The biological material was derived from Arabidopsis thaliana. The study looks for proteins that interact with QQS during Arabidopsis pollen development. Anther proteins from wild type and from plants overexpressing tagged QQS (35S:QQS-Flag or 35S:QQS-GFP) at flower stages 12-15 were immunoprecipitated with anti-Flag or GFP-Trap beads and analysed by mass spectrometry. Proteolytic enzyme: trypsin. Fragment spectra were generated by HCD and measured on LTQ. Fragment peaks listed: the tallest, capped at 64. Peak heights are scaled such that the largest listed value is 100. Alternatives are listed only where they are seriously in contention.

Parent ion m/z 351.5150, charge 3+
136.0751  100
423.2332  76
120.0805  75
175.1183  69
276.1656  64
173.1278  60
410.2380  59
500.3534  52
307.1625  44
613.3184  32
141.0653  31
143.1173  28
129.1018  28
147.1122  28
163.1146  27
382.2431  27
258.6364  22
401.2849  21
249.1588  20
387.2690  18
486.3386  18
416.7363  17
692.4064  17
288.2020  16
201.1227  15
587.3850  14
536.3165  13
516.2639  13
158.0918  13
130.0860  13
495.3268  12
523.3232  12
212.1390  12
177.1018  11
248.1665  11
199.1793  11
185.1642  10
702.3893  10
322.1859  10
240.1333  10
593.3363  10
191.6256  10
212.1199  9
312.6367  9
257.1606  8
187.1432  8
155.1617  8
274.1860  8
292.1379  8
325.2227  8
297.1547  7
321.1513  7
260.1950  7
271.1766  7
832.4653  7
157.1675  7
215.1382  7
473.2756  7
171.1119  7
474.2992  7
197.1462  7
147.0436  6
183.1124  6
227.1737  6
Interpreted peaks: 120.08 is F immonium | 136.08 is Y immonium | 158.09 is y1-NH3+ | 175.12 is y1+ | 249.16 is a2+ | 258.64 is y3++ | 307.16 is y4++ | 322.19 is y2+ | 516.26 is y3+ | 613.32 is y4+
Ranking:
  YLYPH(+57.02)FR, 0.90
Modified residues: carbamidomethylation on H5; Formula: C52H69N13O11; Precursor mass error: -0.7 ppm; Intensity explained: 30%; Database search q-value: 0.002; Protein's organism: Arabidopsis thaliana